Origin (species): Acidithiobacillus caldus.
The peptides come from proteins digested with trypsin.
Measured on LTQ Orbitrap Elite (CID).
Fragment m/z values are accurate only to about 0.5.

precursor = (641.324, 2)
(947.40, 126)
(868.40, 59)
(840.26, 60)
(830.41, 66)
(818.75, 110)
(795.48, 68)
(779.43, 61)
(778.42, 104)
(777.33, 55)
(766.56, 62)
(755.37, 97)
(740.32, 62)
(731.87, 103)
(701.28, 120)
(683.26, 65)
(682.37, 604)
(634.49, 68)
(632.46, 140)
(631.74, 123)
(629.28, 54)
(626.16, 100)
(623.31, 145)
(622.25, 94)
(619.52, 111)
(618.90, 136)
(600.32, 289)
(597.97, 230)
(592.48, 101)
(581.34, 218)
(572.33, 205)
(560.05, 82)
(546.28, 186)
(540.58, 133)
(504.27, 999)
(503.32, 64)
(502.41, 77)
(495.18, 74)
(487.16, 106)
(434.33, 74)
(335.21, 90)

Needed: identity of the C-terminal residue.
Lysine, K.

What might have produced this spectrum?
(-17.03)-QYPDITFVSTK
Conf.: 99%
Other possibilities: none found

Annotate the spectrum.
y3 = 335.21, y4 = 434.33, b4 = 487.16, y9++ = 504.27, y5 = 581.34, b5 = 600.32, precursor-H2O++ = 632.46, y6 = 682.37, b6 = 701.28, y7-NH3 = 778.42, y7-NH3 isotope = 779.43, y7 = 795.48, b7-H2O = 830.41, b8 = 947.40

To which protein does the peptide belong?
Lipid/polyisoprenoid-binding YceI-like domain-containing protein (BAE27_12150, A0A1E7YTI2), residues 114 to 124.

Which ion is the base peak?
m/z 504.27: y9++, the last 9 residues (PDITFVSTK), charge 2+.

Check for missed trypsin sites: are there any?
None.

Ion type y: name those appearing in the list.
y3, y4, y5, y6, y7 and y9.